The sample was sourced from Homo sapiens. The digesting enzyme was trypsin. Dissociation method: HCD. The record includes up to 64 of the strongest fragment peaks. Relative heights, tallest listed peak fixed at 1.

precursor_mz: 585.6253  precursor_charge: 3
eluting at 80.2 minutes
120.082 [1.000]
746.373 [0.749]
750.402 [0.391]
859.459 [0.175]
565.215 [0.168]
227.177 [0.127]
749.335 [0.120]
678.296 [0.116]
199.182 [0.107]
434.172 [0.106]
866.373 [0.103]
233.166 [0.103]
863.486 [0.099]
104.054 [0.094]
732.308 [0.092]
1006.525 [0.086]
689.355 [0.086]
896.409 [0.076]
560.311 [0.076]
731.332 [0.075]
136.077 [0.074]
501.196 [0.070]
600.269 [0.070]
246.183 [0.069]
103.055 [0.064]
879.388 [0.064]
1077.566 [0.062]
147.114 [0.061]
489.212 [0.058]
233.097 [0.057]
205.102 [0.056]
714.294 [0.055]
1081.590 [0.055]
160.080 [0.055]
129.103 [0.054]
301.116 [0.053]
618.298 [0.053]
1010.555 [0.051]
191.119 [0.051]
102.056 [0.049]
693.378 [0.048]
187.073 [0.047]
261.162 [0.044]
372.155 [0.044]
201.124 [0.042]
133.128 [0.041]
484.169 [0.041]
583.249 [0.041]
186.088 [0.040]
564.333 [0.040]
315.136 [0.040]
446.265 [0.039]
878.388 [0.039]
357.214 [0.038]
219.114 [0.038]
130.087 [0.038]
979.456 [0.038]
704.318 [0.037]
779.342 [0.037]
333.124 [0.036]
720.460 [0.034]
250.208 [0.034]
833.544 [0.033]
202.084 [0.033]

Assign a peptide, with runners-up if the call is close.
MTSNMLAFLGENAEVK
Probability correct: 99%

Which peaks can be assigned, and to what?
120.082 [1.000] [imm F]
746.373 [0.749] [y7]
750.402 [0.391] [unknown]
859.459 [0.175] [y8]
565.215 [0.168] [b5]
227.177 [0.127] [unknown]
749.335 [0.120] [b7]
678.296 [0.116] [b6]
199.182 [0.107] [unknown]
434.172 [0.106] [b4]
866.373 [0.103] [unknown]
233.166 [0.103] [int FL-CO]
863.486 [0.099] [unknown]
104.054 [0.094] [imm M]
732.308 [0.092] [b7-NH3]
1006.525 [0.086] [y9]
689.355 [0.086] [y6]
896.409 [0.076] [b8]
560.311 [0.076] [y5]
731.332 [0.075] [b7-H2O]
136.077 [0.074] [unknown]
501.196 [0.070] [unknown]
600.269 [0.070] [unknown]
246.183 [0.069] [y2]
103.055 [0.064] [unknown]
879.388 [0.064] [b8-NH3]
1077.566 [0.062] [y10]
147.114 [0.061] [y1]
489.212 [0.058] [unknown]
233.097 [0.057] [b2]
205.102 [0.056] [a2]
714.294 [0.055] [unknown]
1081.590 [0.055] [unknown]
160.080 [0.055] [unknown]
129.103 [0.054] [y1-H2O]
301.116 [0.053] [int GEN]
618.298 [0.053] [unknown]
1010.555 [0.051] [unknown]
191.119 [0.051] [int AF-CO]
102.056 [0.049] [imm E]
693.378 [0.048] [unknown]
187.073 [0.047] [int GE]
261.162 [0.044] [int FL]
372.155 [0.044] [int GENA]
201.124 [0.042] [unknown]
133.128 [0.041] [unknown]
484.169 [0.041] [unknown]
583.249 [0.041] [unknown]
186.088 [0.040] [int NA]
564.333 [0.040] [unknown]
315.136 [0.040] [unknown]
446.265 [0.039] [y4]
878.388 [0.039] [b8-H2O]
357.214 [0.038] [y3-H2O]
219.114 [0.038] [int AF]
130.087 [0.038] [y1-NH3]
979.456 [0.038] [unknown]
704.318 [0.037] [unknown]
779.342 [0.037] [unknown]
333.124 [0.036] [int SNM]
720.460 [0.034] [unknown]
250.208 [0.034] [unknown]
833.544 [0.033] [unknown]
202.084 [0.033] [int SN]

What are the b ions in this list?
b2, b4, b5, b6, b7 and b8.